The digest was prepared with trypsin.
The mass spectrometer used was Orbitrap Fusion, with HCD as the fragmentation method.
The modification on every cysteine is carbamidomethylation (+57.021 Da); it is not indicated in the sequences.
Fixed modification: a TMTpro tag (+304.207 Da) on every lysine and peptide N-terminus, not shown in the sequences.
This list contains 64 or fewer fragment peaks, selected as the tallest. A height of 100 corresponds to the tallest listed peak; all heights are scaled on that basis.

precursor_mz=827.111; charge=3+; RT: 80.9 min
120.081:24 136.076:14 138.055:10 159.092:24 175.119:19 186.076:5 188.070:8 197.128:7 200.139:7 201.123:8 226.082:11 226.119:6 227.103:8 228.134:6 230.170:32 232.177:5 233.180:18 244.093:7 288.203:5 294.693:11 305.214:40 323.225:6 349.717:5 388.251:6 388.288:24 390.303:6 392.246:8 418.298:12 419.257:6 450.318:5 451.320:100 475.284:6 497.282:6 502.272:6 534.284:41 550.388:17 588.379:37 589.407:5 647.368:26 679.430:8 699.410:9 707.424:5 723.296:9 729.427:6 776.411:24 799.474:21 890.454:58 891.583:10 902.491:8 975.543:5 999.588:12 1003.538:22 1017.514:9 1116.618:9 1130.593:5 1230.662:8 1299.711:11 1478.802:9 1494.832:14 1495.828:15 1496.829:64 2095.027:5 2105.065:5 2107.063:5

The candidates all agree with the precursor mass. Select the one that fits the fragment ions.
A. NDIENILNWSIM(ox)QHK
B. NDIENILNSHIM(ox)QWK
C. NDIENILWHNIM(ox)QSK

Final answer: A, NDIENILNWSIM(ox)QHK. Matched ions (b and y): 11 for A, 9 for B and 8 for C.

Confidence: 99%
Fragment matches: y1 (451.320) | y2 (588.379) | y2(2+) (294.693) | b1 (419.257) | b2 (534.284) | b3 (647.368) | b4 (776.411) | b5 (890.454) | b6 (1003.538) | b7 (1116.618) | b8 (1230.662) | y3-NH3 (699.410) | y4-CH4SO (799.474) | y6-CH4SO (999.588) | y8-CH4SO (1299.711) | a6 (975.543) | imm W (159.092) | whole tag (305.214)